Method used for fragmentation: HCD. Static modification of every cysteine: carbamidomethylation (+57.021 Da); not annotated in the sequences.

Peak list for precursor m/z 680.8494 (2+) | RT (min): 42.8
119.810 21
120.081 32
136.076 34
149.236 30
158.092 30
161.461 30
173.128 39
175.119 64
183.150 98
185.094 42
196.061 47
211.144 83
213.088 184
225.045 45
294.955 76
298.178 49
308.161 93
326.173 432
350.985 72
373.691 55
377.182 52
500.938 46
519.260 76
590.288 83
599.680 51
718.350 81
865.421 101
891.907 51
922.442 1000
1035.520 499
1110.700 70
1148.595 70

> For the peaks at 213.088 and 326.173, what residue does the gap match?
gap=113.085; residue=leucine or isoleucine (L/I); residue mass=113.084

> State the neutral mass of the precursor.
1359.684 Da, calculated as (m/z − 1.00728) × 2.

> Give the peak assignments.
120.081,Imm-F
158.092,y1-NH3+
175.119,y1+
183.150,int PI-CO
185.094,a2+
211.144,int PI
213.088,b2+
298.178,a3+
308.161,b3-H2O+
326.173,b3+
519.260,y4+
590.288,y5+
718.350,y6+
865.421,y7+
922.442,y8+
1035.520,y9+

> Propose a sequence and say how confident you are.
DPILGFQATNER
ID confidence: very strong

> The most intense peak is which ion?
Assignment for m/z 922.442: y8+, i.e. the last 8 residues (GFQATNER), charge 1+.